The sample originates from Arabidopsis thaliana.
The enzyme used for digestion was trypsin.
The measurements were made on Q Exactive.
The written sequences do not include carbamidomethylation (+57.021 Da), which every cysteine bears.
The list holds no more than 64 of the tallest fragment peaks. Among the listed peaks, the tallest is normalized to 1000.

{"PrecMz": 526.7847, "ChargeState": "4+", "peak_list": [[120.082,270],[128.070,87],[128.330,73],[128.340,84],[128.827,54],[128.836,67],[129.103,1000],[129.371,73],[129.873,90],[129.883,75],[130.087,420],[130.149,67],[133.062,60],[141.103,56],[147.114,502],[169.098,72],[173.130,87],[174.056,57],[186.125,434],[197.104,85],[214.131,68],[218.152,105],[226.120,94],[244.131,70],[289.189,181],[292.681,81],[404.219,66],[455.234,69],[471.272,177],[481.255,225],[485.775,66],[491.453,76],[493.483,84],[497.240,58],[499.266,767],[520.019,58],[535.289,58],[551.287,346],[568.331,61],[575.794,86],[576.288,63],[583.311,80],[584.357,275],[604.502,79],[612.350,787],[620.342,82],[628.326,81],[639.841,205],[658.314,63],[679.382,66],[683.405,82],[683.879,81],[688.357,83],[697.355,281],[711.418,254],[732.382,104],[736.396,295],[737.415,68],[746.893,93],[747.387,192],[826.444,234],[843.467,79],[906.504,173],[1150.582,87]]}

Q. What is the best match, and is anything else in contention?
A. GRPSTIVDKDEGLGKFDAAK
P(correct): 99%

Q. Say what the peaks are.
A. F immonium = 120.082 | y1-H2O = 129.103 | y1-NH3 = 130.087 | y1 = 147.114 | internal GK = 186.125 | b2-NH3 = 197.104 | b2 = 214.131 | y2 = 218.152 | internal DK = 244.131 | y3 = 289.189 | y4 = 404.219 | a5 = 471.272 | b5-H2O = 481.255 | b5 = 499.266 | b10++ = 535.289 | y5 = 551.287 | y11++ = 575.794 | a6 = 584.357 | b6 = 612.350 | b12++ = 628.326 | y12++ = 639.841 | y6 = 679.382 | y13-H2O++ = 688.357 | y13++ = 697.355 | b7 = 711.418 | y7 = 736.396 | y14++ = 746.893 | b8 = 826.444 | y9 = 906.504 | y11 = 1150.582

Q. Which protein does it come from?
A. Acetyl-CoA acetyltransferase 2 (ACCT2, Q8S4Y1), residues 218 to 237 (shared; other genes: 2).

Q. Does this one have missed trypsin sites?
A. No cut occurred after K9 and K15, so the count is 2.

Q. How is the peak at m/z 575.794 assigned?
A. At m/z 575.794: y11++, corresponding to the last 11 residues (DEGLGKFDAAK), charge 2+.